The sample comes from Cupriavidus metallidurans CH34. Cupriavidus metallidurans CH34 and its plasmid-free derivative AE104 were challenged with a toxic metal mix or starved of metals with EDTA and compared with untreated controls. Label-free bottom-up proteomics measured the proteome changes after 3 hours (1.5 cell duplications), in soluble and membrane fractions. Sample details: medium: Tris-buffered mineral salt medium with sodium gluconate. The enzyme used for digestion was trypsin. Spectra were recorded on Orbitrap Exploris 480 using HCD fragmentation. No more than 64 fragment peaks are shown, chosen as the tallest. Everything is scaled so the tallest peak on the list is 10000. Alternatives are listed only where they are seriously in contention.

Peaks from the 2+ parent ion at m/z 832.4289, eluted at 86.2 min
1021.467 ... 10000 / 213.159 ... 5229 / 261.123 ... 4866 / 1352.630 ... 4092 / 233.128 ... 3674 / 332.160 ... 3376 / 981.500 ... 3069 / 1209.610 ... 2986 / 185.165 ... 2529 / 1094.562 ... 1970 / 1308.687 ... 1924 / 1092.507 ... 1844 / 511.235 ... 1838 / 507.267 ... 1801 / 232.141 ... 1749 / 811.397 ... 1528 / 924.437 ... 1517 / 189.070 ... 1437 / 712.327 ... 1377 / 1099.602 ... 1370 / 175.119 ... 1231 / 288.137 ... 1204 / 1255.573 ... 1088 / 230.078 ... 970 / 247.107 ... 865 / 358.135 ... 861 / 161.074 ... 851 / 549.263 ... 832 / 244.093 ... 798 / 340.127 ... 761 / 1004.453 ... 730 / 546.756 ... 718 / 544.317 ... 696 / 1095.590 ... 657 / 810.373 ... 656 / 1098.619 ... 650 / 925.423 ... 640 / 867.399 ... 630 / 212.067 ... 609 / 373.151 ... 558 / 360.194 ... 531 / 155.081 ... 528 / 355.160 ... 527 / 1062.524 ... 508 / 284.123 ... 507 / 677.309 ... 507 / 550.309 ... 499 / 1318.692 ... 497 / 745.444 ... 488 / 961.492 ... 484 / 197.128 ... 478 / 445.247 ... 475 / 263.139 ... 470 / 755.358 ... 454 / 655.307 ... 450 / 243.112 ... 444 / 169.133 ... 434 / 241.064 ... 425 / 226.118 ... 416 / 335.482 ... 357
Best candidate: LVVPYAPGGSTDQFGR [99%]
Modifications: none | Calculated mass: 1662.8366 Da | Precursor error: +4.0 ppm | Share of listed intensity explained: 59% | Protein: Extra-cytoplasmic Solute Receptor (bug, Q1LIE0) | Protein positions: 33-48 | Organism: Cupriavidus metallidurans | Observed mass: 1662.843 Da | Order not shown by the fragments: L1-V2, P7-G8, S10-D12, Q13-F14
Identified fragments: 175.119 = y1 +R | 232.141 = y2 +G | 507.267 = y4 +QF | 810.373 = y7 +STD | 867.399 = y8 +G | 1021.467 = y10 +PG | 511.235 = y10^2 | 1092.507 = y11 +A | 546.756 = y11^2 | 1255.573 = y12 +Y | 1352.630 = y13 +P | 213.159 = b2 +LV | 1004.453 = y10-17 | 185.165 = a2 | 155.081 = internal-PG | 169.133 = internal-VP-28 | 197.128 = internal-VP | 226.118 = internal-APG | 233.128 = internal-PY-28 | 244.093 = internal-DQ | 261.123 = internal-PY | 332.160 = internal-PYA | 360.194 = internal-VPY